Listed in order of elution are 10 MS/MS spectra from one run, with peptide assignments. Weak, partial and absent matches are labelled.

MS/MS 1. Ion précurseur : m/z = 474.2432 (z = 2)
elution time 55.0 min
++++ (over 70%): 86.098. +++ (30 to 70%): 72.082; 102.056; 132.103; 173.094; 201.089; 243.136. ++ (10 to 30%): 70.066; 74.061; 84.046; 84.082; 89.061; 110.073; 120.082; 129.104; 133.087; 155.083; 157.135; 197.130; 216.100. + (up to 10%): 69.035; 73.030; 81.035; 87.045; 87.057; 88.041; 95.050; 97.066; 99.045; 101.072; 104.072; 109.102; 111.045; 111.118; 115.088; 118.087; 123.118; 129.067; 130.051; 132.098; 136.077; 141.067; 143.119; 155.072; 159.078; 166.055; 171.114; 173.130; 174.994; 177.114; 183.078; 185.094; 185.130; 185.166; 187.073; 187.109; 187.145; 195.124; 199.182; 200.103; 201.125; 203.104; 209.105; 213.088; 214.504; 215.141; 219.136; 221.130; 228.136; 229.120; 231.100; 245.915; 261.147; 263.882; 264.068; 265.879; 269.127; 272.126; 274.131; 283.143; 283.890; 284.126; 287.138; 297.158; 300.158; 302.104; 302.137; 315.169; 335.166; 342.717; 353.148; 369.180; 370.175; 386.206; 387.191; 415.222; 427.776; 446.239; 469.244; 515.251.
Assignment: AEVSQATEL
Confidence: 0.85
Not ruled out: none
Monoisotopic mass: 946.4607 Da | Mass error: +11.7 ppm | Backbone bonds with an ion: 6 of 8 | Observed mass: 946.472 Da
Marked peaks: y1 = 132.103, y2 = 261.147, b2 = 201.089, b3 = 300.158, b4 = 387.191, b5 = 515.251, y2-H2O = 243.136, y4-H2O = 415.222, b2-H2O = 183.078, b4-H2O = 369.180, a2 = 173.094, internal SQA-H2O = 269.127, internal ATE-H2O = 284.126, internal SQA = 287.138, internal VSQ-H2O = 297.158, internal ATE = 302.137, internal VSQ = 315.169, internal VSQA = 386.206, imm(V) = 72.082, imm(T) = 74.061, imm(E-H2O) = 84.046, imm(L/I) = 86.098, imm(Q) = 101.072, imm(E) = 102.056

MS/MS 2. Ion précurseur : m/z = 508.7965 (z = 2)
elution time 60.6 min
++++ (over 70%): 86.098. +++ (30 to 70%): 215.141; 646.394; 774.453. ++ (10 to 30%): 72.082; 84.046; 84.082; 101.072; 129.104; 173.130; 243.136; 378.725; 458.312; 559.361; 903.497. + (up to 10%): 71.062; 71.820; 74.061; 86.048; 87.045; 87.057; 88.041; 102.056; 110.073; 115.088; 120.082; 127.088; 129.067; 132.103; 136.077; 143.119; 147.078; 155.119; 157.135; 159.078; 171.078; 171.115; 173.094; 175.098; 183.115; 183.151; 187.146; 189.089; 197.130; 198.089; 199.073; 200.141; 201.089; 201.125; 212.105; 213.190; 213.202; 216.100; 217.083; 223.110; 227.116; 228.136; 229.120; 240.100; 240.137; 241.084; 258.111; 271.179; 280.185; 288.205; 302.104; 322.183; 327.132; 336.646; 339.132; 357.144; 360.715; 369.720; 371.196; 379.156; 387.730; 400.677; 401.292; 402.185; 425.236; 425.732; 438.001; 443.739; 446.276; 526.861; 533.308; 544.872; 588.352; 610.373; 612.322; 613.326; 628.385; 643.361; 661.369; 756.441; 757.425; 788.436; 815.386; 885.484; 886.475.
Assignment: IEQSTGIRL
Confidence: 0.90
Not ruled out: none
Monoisotopic mass: 1015.5662 Da | Mass error: +12.0 ppm | Backbone bonds with an ion: 8 of 8 | Observed mass: 1015.578 Da
Marked peaks: y1 = 132.103, y2 = 288.205, y3 = 401.292, y4 = 458.312, y5 = 559.361, y5++ = 280.185, y6 = 646.394, y7 = 774.453, y7++ = 387.730, y8 = 903.497, b2 = 243.136, b3 = 371.196, b8 = 885.484, y2-NH3 = 271.179, y6-H2O = 628.385, y7-H2O = 756.441, y7-NH3 = 757.425, y7-H2O++ = 378.725, y8-NH3 = 886.475, y8-NH3++ = 443.739, a2 = 215.141, internal GI-CO = 143.119, internal TG = 159.078, internal ST-H2O = 171.078, internal GI = 171.115, internal ST = 189.089, internal QS-H2O = 198.089, internal QS = 216.100, internal EQ-H2O = 240.100, internal EQ = 258.111, imm(T) = 74.061, imm(E-H2O) = 84.046, imm(L/I) = 86.098, imm(Q) = 101.072, imm(E) = 102.056

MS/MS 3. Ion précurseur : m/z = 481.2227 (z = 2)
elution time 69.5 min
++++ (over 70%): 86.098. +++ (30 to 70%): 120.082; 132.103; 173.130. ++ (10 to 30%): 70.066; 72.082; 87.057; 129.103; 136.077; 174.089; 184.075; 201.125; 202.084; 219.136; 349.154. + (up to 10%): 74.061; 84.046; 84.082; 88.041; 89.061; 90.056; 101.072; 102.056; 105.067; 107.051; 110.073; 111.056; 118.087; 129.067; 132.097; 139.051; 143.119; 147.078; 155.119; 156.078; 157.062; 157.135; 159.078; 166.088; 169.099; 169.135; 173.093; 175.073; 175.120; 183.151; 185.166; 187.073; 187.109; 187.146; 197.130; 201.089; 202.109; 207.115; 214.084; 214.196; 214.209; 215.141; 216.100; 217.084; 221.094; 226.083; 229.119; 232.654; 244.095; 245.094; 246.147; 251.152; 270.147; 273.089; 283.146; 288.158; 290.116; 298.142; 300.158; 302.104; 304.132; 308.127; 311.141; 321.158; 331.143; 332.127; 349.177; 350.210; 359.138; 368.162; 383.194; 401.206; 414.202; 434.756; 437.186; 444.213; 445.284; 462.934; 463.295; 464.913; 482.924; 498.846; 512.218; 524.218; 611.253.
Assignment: NSFYGSSSL
Confidence: 0.80
Not ruled out: none
Observed mass: 960.431 Da
Marked peaks: y1 = 132.103, y2 = 219.136, b2 = 202.084, b3 = 349.154, b4 = 512.218, y2-H2O = 201.125, y3-H2O = 288.158, b2-H2O = 184.075, b3-H2O = 331.143, b3-NH3 = 332.127, a1 = 87.057, a2 = 174.089, a3 = 321.158, internal SS-CO = 147.078, internal SS-H2O = 157.062, internal SS = 175.073, internal YG = 221.094, internal FY-CO = 283.146, internal YGS-H2O = 290.116, internal YGS = 308.127, internal FY = 311.141, internal FYG = 368.162, imm(L/I) = 86.098, imm(F) = 120.082, imm(Y) = 136.077

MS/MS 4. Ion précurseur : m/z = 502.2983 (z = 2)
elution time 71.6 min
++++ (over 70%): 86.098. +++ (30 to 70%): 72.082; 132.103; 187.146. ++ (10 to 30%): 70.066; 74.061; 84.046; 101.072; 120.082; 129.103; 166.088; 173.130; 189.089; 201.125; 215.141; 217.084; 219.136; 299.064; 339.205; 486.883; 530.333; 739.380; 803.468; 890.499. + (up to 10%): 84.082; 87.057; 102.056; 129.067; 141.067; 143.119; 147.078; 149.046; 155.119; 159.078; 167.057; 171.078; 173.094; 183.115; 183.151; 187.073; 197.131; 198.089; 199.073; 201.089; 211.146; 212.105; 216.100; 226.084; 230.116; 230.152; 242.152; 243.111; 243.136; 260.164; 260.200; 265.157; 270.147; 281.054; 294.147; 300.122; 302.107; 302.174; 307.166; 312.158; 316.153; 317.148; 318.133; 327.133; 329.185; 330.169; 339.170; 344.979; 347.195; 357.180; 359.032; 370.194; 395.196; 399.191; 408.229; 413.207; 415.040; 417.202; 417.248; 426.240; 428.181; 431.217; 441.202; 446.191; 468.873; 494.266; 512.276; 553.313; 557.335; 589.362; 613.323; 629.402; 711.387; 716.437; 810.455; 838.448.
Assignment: LSSSVIREL
Confidence: 0.98
Not ruled out: none
Monoisotopic mass: 1002.5710 Da | Mass error: +11.0 ppm | Backbone bonds with an ion: 7 of 8 | Observed mass: 1002.582 Da
Marked peaks: y1 = 132.103, y3 = 417.248, y4 = 530.333, y5 = 629.402, y6 = 716.437, y7 = 803.468, y8 = 890.499, b2 = 201.125, y2-H2O = 243.136, b2-H2O = 183.115, b3-H2O = 270.147, b4-H2O = 357.180, a2 = 173.130, a3 = 260.164, imm(V) = 72.082, imm(E-H2O) = 84.046, imm(L/I) = 86.098, imm(E) = 102.056

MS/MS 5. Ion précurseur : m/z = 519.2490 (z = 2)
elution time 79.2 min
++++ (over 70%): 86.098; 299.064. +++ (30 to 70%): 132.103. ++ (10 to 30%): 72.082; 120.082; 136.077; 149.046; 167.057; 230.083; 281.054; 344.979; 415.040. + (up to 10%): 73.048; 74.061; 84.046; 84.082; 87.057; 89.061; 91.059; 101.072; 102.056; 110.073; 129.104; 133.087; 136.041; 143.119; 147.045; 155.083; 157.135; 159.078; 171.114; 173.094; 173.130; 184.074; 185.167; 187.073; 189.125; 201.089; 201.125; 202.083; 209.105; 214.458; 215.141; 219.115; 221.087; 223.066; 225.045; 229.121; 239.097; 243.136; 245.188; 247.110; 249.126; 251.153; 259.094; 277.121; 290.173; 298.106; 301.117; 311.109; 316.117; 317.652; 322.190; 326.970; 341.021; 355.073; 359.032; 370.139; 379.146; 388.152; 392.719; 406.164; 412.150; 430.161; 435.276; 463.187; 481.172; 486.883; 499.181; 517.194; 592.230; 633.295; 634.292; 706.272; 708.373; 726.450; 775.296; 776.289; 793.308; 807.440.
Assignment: EEFASDNLL
Confidence: 0.60
Not ruled out: none
Observed mass: 1036.483 Da
Marked peaks: y1 = 132.103, y2 = 245.188, b2 = 259.094, b3 = 406.164, b7 = 793.308, b3-H2O = 388.152, b7-H2O = 775.296, a1 = 102.056, imm(E-H2O) = 84.046, imm(L/I) = 86.098, imm(N) = 87.057, imm(F) = 120.082, b7-H2O 13C = 776.289

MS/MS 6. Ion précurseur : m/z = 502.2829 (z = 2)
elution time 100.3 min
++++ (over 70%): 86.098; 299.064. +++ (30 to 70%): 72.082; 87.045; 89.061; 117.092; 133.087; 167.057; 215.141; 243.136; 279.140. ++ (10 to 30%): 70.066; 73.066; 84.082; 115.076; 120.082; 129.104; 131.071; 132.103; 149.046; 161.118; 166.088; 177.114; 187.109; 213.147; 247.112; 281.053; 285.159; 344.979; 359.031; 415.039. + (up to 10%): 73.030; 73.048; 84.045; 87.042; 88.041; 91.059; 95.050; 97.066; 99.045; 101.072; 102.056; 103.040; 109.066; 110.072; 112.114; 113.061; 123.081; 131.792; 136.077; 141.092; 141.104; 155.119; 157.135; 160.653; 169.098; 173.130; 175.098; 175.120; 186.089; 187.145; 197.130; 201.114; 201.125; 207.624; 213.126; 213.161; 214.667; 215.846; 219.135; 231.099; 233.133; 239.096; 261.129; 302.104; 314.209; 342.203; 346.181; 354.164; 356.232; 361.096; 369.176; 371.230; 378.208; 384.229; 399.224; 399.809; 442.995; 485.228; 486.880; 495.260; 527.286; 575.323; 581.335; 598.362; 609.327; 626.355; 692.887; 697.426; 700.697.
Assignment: LEVGQVVM[+15.9949]L
Confidence: 0.95
Not ruled out: none
Monoisotopic mass: 1002.5420 Da | Mass error: +9.2 ppm | Backbone bonds with an ion: 7 of 8 | Observed mass: 1002.551 Da
Marked peaks: y1 = 132.103, y2 = 279.140, y3 = 378.208, b2 = 243.136, b3 = 342.203, b4 = 399.224, b5 = 527.286, b6 = 626.355, y2-H2O = 261.129, y7-CH4SO = 697.426, b6-NH3 = 609.327, a2 = 215.141, a3 = 314.209, a4 = 371.230, a6 = 598.362, internal VGQ = 285.159, internal VVM[+15.9949] = 346.181, internal VGQV = 384.229, imm(V) = 72.082, imm(E-H2O) = 84.045, imm(L/I) = 86.098, imm(Q) = 101.072, imm(E) = 102.056

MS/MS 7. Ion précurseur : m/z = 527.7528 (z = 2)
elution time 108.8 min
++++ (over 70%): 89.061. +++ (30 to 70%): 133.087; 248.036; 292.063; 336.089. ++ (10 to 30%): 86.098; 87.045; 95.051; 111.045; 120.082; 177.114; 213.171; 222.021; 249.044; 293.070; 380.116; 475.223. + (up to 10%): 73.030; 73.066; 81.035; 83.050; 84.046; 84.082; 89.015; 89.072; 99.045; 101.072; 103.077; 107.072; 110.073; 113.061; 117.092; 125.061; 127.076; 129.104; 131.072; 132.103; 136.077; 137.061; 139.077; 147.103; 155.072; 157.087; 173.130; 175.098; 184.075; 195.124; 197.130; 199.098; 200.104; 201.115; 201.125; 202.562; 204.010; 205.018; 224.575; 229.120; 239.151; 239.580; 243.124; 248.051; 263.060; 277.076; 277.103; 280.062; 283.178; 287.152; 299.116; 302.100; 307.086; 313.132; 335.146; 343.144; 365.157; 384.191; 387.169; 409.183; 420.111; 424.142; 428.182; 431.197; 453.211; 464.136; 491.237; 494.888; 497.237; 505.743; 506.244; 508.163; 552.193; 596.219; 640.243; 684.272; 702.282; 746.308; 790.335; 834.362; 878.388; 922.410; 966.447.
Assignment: none found
Observed mass: 1053.491 Da

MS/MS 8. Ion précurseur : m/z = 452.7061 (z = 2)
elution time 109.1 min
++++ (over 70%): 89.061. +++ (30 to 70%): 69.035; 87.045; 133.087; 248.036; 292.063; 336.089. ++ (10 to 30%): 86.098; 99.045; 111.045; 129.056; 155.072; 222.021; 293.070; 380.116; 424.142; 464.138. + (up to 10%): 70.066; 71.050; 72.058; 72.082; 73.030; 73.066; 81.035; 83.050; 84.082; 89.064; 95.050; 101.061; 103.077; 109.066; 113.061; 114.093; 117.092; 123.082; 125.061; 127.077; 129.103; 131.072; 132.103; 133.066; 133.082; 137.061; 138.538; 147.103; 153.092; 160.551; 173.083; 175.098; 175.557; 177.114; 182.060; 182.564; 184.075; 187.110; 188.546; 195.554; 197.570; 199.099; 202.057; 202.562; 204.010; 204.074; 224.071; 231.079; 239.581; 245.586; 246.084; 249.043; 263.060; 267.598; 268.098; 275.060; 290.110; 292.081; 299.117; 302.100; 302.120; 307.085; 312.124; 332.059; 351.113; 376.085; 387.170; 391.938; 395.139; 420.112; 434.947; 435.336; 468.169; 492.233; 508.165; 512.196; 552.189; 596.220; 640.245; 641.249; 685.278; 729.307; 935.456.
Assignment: no peptide assigned
Observed mass: 903.398 Da

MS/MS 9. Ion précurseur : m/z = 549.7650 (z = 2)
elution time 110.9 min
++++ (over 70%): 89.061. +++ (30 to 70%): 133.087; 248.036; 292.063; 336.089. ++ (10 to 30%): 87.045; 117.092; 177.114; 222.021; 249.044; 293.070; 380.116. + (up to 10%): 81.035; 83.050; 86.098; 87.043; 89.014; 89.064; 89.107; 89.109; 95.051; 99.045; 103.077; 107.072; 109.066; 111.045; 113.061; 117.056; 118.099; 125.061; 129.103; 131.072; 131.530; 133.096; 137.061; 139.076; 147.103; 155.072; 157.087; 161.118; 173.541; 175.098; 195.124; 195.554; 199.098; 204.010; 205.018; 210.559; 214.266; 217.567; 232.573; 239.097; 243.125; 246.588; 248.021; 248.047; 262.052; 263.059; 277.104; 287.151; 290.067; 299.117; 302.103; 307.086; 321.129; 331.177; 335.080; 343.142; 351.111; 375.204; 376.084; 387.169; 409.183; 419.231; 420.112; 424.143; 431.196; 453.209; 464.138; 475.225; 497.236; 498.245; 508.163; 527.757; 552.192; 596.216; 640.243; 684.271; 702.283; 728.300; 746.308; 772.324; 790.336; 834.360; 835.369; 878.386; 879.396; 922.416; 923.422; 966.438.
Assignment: no reliable match
Observed mass: 1097.515 Da

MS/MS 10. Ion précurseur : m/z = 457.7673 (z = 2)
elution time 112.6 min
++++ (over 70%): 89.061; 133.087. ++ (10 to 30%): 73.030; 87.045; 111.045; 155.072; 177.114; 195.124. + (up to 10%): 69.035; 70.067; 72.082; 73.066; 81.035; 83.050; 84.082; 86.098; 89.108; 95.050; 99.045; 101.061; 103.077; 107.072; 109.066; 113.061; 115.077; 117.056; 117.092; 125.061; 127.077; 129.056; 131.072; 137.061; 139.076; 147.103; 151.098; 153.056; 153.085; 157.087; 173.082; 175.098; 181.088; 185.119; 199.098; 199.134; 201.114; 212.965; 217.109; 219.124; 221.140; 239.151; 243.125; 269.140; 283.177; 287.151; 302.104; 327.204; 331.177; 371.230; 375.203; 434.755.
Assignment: not identified
Observed mass: 913.520 Da

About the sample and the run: Organism: Homo sapiens. Experimental condition: strain: HAP1; material: cultured cells; extract: HLA class I immunopeptides (W6/32 immunoprecipitation). The spectra come from peptides that were not subjected to protease digestion. MS2 spectra: HCD, acquired on Q Exactive HF.